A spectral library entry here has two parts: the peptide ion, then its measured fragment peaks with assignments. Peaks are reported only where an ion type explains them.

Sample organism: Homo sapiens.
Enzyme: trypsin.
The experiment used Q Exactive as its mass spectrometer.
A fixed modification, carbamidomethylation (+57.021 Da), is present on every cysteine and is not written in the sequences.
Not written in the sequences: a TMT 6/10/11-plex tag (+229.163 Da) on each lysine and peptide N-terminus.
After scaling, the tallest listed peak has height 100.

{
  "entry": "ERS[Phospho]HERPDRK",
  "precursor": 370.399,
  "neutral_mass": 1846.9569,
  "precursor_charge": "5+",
  "peaks": [[230.170, 100, "intact tag"], [372.732, 18, "y4(2+)"], [110.071, 17, "imm. H"], [266.692, 14, "y2(2+)"], [350.803, 11, "parent-H3PO4(5+)"], [112.087, 10, "imm. R-NH3"], [376.275, 10, "y1"], [258.161, 9, "b2(2+)"], [292.671, 9, "b3-H3PO4(2+)"], [359.212, 8, "b1"], [361.201, 7, "b4-H3PO4(2+)"], [331.218, 6, "a1"], [351.003, 5, "parent-H3PO4(5+) M+1"], [506.791, 5, "y6-NH3(2+)"], [351.203, 4, "parent-H3PO4(5+) M+2"], [389.558, 3, "y7(3+)"], [425.724, 3, "b5-H3PO4(2+)"], [498.288, 3, "b2-NH3"], [343.872, 3, "y6(3+)"], [442.269, 3, "y5-NH3(2+)"], [364.219, 3, "y4-NH3(2+)"], [498.233, 2, "int ERPD"], [300.858, 2, "y5(3+)"], [324.206, 2, "y3(2+)"], [258.179, 2, "y2-NH3(2+)"], [630.379, 2, "y3-NH3"]]
}
Assignment confidence: 99%

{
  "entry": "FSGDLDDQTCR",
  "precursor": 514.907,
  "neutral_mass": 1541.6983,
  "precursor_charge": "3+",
  "peaks": [[636.318, 100, "b4"], [230.170, 46, "intact tag"], [175.119, 21, "y1"], [436.197, 19, "y3"], [564.255, 17, "y4"], [547.227, 16, "y4-NH3"], [521.291, 15, "b3"], [377.238, 13, "b1"], [335.148, 12, "y2"], [464.270, 12, "b2"], [679.281, 12, "y5"], [318.122, 10, "y2-NH3"], [794.307, 10, "y6"], [158.092, 8, "y1-NH3"], [133.043, 7, "imm. C(cam)"], [349.243, 5, "a1"], [546.245, 5, "y4-H2O"], [446.260, 5, "b2-H2O"], [120.081, 5, "imm. F"], [749.402, 4, "b5"], [112.086, 4, "imm. R-NH3"], [864.431, 3, "b6"], [419.170, 3, "y3-NH3"], [493.298, 3, "a3"], [436.275, 3, "a2"], [776.300, 3, "y6-H2O"], [721.405, 2, "a5"], [344.145, 2, "int DLD"], [210.087, 2, "y3-NH3(2+)"], [979.459, 2, "b7"]]
}
Assignment confidence: 99%